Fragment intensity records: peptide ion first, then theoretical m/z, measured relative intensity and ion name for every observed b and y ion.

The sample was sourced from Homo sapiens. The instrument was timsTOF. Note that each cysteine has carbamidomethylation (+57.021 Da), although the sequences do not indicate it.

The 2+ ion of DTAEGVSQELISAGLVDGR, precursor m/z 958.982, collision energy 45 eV
774.41(100) "y8" / 474.18(79) "b5" / 917.38(54) "b9" / 573.25(45) "b6" /
446.24(43) "y4" / 347.17(32) "y3" / 616.34(31) "y6" / 788.34(31) "b8" /
1030.47(28) "b10" / 687.38(28) "y7" / 887.49(28) "y9" / 417.16(26) "b4" /
288.12(22) "b3" / 660.28(22) "b7" / 1344.71(20) "y13" / 559.32(19) "y5" /
1143.55(13) "b11" / 1129.62(11) "y11" / 1000.58(9) "y10" / 1230.58(6) "b12" /
1443.78(4) "y14"

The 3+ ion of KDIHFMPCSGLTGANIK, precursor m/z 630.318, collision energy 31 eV
559.29(100) "y11²⁺" / 603.35(99) "y6" / 772.38(89) "b6" / 716.43(47) "y7" /
435.22(34) "b7²⁺" / 860.48(33) "y9" / 558.75(32) "b9²⁺" / 502.30(31) "y5" /
386.69(30) "b6²⁺" / 515.24(29) "b8²⁺" / 587.26(25) "b10²⁺" / 510.76(24) "y10²⁺" /
624.81(23) "y12²⁺" / 773.45(23) "y8" / 321.17(22) "b5²⁺" / 357.21(21) "b3" /
722.84(21) "b13²⁺" / 430.75(19) "y9²⁺" / 260.20(18) "y2" / 815.38(18) "b15²⁺" /
869.43(16) "b7" / 1248.61(14) "y12" / 880.93(14) "y16²⁺" / 1116.50(12) "b9" /
641.34(11) "b5" / 823.41(11) "y15²⁺" / 643.80(11) "b11²⁺" / 1020.51(10) "y10" /
1117.57(10) "y11" / 1173.52(10) "b10" / 374.24(9) "y3" / 694.33(9) "b12²⁺" /
698.34(9) "y13²⁺" / 766.87(8) "y14²⁺" / 494.27(7) "b4" / 1286.60(5) "b11" /
1029.46(5) "b8" / 758.36(4) "b14²⁺"

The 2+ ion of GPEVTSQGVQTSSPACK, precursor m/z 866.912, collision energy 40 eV
284.12(100) "b3" / 383.19(93) "b4" / 649.30(91) "y6" / 878.40(73) "y8" /
475.23(70) "y4" / 1034.49(53) "y10" / 750.35(48) "y7" / 484.24(41) "b5" /
1249.58(10) "y12"

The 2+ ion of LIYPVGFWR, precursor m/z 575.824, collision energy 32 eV
761.41(100) "y6" / 565.29(42) "y4" / 924.47(34) "y7" / 227.18(28) "b2" /
508.27(21) "y3" / 487.29(21) "b4" / 1037.56(19) "y8" / 664.36(16) "y5" /
390.24(14) "b3"

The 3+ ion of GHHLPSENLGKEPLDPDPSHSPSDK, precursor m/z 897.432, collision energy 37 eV
812.91(100) "b15²⁺" / 755.39(94) "b14²⁺" / 349.17(86) "y3" / 446.22(81) "y4" /
445.23(68) "b4" / 1180.07(68) "y22²⁺" / 650.33(64) "b12²⁺" / 854.40(61) "y8" /
533.26(51) "y5" / 1181.51(22) "y11" / 1066.48(8) "y10"

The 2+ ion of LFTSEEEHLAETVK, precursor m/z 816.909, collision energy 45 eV
246.18(100) "y2" / 660.39(100) "y6" / 1184.58(77) "y10" / 797.45(74) "y7" /
926.49(68) "y8" / 973.43(47) "b8" / 1271.61(18) "y11"

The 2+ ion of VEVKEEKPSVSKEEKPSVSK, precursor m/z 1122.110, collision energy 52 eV
645.39(100) "y6" / 903.48(95) "y8" / 774.44(89) "y7" / 328.19(82) "b3" /
585.32(71) "b5" / 842.46(70) "b7" / 1118.61(60) "y10" / 517.30(48) "y5" /
714.37(30) "b6" / 1125.61(22) "b10" / 1217.67(12) "y11"

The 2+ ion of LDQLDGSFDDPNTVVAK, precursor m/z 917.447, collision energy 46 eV
470.26(100) "b4" / 317.22(96) "y3" / 357.18(87) "b3" / 843.46(79) "y8" /
729.34(59) "b7" / 728.43(47) "y7" / 585.29(45) "b5" / 1249.61(44) "y12" /
1364.63(37) "y13" / 642.31(36) "b6" / 1105.55(33) "y10" / 416.29(28) "y4" /
1192.58(27) "y11" / 1317.56(27) "b12" / 958.48(27) "y9" / 1477.72(23) "y14" /
991.44(15) "b9" / 1106.46(8) "b10"

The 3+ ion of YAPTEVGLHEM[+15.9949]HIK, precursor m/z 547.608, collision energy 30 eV
655.33(100) "y11²⁺" / 544.29(98) "y4" / 739.38(59) "y13²⁺" / 1208.61(48) "y10" /
549.27(45) "b10²⁺" / 673.33(45) "y5" / 703.86(45) "y12²⁺" / 604.81(42) "y10²⁺" /
980.50(33) "y8" / 1079.57(31) "y9" / 923.48(30) "y7" / 540.29(26) "y9²⁺" /
831.42(14) "b8" / 810.39(12) "y6"

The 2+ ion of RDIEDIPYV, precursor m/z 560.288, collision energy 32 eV
742.37(100) "b6" / 629.29(62) "b5" / 848.44(36) "y7" / 378.20(35) "y3" /
281.15(30) "y2" / 514.26(9) "b4" / 1002.49(8) "b8"